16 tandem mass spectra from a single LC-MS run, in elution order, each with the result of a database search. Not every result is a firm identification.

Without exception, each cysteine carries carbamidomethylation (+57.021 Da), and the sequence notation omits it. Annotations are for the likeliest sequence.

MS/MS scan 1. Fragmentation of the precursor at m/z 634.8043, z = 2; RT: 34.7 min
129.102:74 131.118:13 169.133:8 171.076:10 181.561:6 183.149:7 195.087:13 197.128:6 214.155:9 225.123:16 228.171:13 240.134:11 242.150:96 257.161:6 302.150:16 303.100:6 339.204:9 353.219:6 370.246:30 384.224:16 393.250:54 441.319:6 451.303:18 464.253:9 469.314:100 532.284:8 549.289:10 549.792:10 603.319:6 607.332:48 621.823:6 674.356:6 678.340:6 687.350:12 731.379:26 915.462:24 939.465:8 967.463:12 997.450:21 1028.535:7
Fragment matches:
302.150 y2
997.450 y8
967.463 b9
939.465 a9
Hits: {"SALGSHREEPW": 0.60}

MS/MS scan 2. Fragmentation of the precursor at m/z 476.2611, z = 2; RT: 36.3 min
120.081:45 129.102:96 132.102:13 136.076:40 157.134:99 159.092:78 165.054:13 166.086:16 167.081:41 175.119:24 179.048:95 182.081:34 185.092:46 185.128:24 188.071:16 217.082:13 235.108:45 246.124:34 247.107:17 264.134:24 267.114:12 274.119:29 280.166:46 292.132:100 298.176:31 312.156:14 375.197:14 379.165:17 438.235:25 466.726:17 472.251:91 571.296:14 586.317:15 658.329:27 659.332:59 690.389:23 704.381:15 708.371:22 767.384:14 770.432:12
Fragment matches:
182.081 y1
438.235 y3
185.128 b2
375.197 y6-H2O^2+
157.134 a2
136.076 Y immonium
Hits: {"ALDTIKQY": 0.90}

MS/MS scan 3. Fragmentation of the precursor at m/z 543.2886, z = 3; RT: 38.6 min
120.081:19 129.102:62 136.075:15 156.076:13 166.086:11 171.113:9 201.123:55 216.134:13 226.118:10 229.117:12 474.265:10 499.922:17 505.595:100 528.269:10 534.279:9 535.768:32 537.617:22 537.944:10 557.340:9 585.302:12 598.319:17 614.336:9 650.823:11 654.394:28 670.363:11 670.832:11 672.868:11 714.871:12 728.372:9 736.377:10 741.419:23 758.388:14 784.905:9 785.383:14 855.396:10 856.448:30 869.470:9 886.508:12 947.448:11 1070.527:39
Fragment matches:
474.265 y4
614.336 y11^2+
736.377 y13^2+
670.363 b5
528.269 b9^2+
670.832 b12^2+
537.617 p-NH3^3+
Hits: {"RDELRGAQEVGERL": 0.90}

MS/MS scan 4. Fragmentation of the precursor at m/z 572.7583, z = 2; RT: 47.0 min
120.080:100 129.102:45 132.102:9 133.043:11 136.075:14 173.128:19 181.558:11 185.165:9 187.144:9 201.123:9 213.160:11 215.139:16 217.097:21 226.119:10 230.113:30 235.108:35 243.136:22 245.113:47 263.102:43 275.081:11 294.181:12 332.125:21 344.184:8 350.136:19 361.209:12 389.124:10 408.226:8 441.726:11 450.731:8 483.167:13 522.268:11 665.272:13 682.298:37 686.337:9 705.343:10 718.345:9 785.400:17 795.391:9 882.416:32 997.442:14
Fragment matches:
294.181 y2
408.226 y3
522.268 y4
682.298 y5
795.391 y6
882.416 y7
997.442 y8
263.102 b2
350.136 b3
665.272 y5-NH3
332.125 b3-H2O
235.108 a2
173.128 int. SI-CO
201.123 int. SI
275.081 int. CN
389.124 int. CNN
120.080 F immonium
133.043 C(cam) immonium
Hits: {"FDSICNNKF": 0.99}

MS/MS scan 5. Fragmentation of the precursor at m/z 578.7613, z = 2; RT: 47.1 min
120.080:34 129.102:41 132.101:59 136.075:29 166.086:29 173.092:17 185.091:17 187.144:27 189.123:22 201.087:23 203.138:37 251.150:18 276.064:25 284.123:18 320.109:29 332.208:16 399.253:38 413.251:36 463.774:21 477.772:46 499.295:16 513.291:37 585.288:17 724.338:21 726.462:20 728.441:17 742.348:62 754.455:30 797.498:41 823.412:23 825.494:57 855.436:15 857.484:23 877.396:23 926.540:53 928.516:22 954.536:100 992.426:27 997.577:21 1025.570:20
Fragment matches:
166.086 y1
724.338 y6
823.412 y7
120.080 F immonium
Hits: {"M(+15.99)GEVMREAAF": 0.60, "WRGGQYENF": 0.10}

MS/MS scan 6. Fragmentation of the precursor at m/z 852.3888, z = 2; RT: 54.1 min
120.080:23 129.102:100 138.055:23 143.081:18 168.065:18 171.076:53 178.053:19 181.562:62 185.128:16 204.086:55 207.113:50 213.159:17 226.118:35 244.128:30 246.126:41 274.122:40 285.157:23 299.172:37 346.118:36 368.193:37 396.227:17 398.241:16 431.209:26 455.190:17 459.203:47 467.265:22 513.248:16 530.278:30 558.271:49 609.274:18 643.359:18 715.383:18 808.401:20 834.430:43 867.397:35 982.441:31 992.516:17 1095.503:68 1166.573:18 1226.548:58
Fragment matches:
867.397 y8
982.441 y9
1095.503 y10
1226.548 y11
609.274 b5
207.113 a2
226.118 int. TAA-H2O
244.128 int. TAA
120.080 F immonium
Hits: {"SFDKMLDDRGNTAAY": 0.90}

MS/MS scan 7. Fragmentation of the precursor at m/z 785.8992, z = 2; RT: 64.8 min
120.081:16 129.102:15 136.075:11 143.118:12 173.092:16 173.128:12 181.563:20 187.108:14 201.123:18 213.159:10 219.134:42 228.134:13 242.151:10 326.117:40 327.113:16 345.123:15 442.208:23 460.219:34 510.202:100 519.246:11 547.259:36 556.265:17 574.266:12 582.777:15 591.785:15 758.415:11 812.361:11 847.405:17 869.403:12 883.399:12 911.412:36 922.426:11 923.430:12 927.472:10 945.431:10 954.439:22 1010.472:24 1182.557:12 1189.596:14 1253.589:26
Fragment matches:
219.134 y2
228.134 b2
911.412 b8
1010.472 b9
556.265 b10^2+
1182.557 b11
591.785 b11^2+
1253.589 b12
201.123 y2-H2O
847.405 b8-CH4SO
547.259 b10-H2O^2+
582.777 b11-H2O^2+
1189.596 b12-CH4SO
242.151 int. AAV
Hits: {"LNDQHM(+15.99)GVVTAAVSL": 0.99}

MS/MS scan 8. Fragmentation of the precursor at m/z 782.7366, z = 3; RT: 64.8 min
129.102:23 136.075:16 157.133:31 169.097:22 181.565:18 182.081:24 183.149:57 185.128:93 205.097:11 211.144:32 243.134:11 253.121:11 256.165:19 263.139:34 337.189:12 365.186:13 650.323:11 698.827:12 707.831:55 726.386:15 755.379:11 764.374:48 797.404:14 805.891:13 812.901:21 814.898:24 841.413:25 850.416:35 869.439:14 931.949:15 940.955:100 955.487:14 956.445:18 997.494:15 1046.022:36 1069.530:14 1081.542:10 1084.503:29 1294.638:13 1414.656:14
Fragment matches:
182.081 y1
253.121 y2
797.404 y7
940.955 y18^2+
997.494 y19^2+
1046.022 y20^2+
1081.542 y21^2+
185.128 b2
256.165 b3
157.133 a2
136.075 Y immonium
Hits: {"IAAPLPGTRGSGINEDSKDITAY": 0.90}

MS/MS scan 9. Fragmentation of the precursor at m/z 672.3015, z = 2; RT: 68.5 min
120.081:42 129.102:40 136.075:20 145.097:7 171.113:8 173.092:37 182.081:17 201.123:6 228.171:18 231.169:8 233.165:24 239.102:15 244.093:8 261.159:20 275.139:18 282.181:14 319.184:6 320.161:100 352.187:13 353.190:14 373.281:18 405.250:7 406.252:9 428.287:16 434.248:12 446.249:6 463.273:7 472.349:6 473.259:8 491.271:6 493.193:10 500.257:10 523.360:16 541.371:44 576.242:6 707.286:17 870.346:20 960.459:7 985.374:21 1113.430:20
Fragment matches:
231.169 y2
576.242 b6
707.286 b7
870.346 b8
985.374 b9
493.193 b9^2+
1113.430 b10
136.075 Y immonium
Hits: {"SGGMKDMYDQVL": 0.90}

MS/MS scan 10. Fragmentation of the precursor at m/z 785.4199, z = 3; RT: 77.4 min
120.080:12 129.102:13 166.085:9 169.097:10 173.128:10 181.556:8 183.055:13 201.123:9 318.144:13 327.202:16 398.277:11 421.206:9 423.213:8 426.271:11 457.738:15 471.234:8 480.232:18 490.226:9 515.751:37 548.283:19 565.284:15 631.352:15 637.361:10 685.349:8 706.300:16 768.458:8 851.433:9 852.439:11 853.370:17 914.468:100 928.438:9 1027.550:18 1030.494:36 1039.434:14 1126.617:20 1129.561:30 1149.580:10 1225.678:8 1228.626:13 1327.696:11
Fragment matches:
631.352 y5
914.468 y8
457.738 y8^2+
1027.550 y9
1126.617 y10
1225.678 y11
548.283 b4
480.232 b8^2+
1030.494 b9
515.751 b9^2+
1129.561 b10
565.284 b10^2+
1228.626 b11
1327.696 b12
169.097 int. PA
327.202 int. GAVV
Hits: {"RIYDPQEGAVVVLPADSQQRL": 0.90}

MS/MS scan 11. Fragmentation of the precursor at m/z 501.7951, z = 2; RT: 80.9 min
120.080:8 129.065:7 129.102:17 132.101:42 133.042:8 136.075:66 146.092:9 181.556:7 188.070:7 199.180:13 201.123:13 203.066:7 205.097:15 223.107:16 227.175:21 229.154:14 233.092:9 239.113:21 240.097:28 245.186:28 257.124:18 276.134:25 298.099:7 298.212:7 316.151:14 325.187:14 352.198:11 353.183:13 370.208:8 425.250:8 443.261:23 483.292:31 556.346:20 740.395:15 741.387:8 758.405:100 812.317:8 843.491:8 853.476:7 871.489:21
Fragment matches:
132.101 y1
245.186 y2
443.261 b4
556.346 b5
758.405 b7
871.489 b8
227.175 y2-H2O
425.250 b4-H2O
740.395 b7-H2O
853.476 b8-H2O
843.491 a8
316.151 int. ISD
Hits: {"KNTVISDLL": 0.99}

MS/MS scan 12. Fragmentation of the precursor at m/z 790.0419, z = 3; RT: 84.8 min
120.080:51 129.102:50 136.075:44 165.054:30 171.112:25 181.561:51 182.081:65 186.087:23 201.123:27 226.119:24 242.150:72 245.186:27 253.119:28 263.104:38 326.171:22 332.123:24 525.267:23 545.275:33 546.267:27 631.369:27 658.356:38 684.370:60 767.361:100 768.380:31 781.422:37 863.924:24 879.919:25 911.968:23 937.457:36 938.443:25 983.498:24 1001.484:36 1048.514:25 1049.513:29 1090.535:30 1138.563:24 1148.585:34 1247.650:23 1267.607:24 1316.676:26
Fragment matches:
182.081 y1
253.119 y2
242.150 b2
684.370 b6
781.422 b7
1138.563 b10
1267.607 b11
863.924 b15^2+
937.457 b16^2+
1001.484 b17^2+
1049.513 b18-H2O^2+
326.171 int. PLD
120.080 F immonium
136.075 Y immonium
Hits: {"LQGKEQPLDEEMKEAFQNAY": 0.99}

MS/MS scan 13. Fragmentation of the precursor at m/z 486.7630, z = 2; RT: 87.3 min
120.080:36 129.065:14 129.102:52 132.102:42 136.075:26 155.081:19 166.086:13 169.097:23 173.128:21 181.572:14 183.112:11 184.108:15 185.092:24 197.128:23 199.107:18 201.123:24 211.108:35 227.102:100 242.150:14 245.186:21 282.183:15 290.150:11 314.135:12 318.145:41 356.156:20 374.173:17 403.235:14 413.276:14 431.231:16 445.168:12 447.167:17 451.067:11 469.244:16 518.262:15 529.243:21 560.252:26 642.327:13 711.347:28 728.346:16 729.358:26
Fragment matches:
132.102 y1
245.186 y2
413.276 y4
447.167 b4
560.252 b5
728.346 b7
Hits: {"SAQCIPALL": 0.99}

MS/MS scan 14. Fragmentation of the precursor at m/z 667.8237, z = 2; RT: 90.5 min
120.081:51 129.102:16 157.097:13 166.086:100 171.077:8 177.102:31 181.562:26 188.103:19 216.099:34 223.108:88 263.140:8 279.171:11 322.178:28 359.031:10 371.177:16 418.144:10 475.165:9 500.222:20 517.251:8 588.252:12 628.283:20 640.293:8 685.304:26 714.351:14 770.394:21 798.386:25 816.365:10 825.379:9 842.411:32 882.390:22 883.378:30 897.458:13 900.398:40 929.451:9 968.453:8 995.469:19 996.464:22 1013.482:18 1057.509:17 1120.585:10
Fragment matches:
166.086 y1
223.108 y2
322.178 y3
216.099 b2
900.398 b8
1013.482 b9
882.390 b8-H2O
883.378 b8-NH3
995.469 b9-H2O
996.464 b9-NH3
188.103 a2
129.102 int. VG-CO
157.097 int. VG
371.177 int. PLC
418.144 int. CEQ
475.165 int. CEQG
500.222 int. PLCE
628.283 int. PLCEQ
685.304 int. PLCEQG
120.081 F immonium
Hits: {"NTPLCEQGIVGF": 0.90}

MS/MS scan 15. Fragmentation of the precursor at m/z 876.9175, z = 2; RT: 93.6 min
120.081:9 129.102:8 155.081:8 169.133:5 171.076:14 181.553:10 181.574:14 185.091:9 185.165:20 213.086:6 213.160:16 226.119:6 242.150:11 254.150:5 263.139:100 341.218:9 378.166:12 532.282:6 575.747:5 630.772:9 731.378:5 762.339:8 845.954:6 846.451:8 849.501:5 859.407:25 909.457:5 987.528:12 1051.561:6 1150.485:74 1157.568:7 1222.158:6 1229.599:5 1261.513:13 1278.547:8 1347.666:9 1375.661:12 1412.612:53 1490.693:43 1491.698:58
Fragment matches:
263.139 y2
378.166 y3
1412.612 y12
213.160 b2
341.218 b3
1157.568 b10
1375.661 b12
1490.693 b13
185.165 a2
1347.666 a12
185.091 int. PS
213.086 int. DP
226.119 int. QP
242.150 int. LQ
120.081 F immonium
1491.698 b13 13C
Hits: {"VLQPSTMRDEAFDPF": 0.90}

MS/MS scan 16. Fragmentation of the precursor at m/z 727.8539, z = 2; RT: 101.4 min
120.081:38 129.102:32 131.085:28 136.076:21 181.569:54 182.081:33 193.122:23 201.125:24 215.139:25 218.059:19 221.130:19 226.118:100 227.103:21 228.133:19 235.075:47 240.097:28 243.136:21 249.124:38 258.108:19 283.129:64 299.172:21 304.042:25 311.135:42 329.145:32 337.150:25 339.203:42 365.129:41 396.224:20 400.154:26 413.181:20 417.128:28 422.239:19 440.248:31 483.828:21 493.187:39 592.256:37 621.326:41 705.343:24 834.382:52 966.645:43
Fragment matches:
182.081 y1
283.129 y2
621.326 y5
218.059 b2
365.129 b3
493.187 b4
592.256 b5
705.343 b6
834.382 b7
339.203 int. PQL
440.248 int. PQLT
120.081 F immonium
136.076 Y immonium
Hits: {"CGFQVLEPQLTY": 0.99}

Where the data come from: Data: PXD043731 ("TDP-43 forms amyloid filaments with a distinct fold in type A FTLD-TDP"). Taxon: Homo sapiens. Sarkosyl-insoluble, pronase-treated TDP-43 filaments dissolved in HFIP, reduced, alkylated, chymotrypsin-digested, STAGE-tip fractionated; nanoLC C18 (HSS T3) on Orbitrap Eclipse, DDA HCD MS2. The digestion used chymotrypsin. Setup: Orbitrap Eclipse, HCD.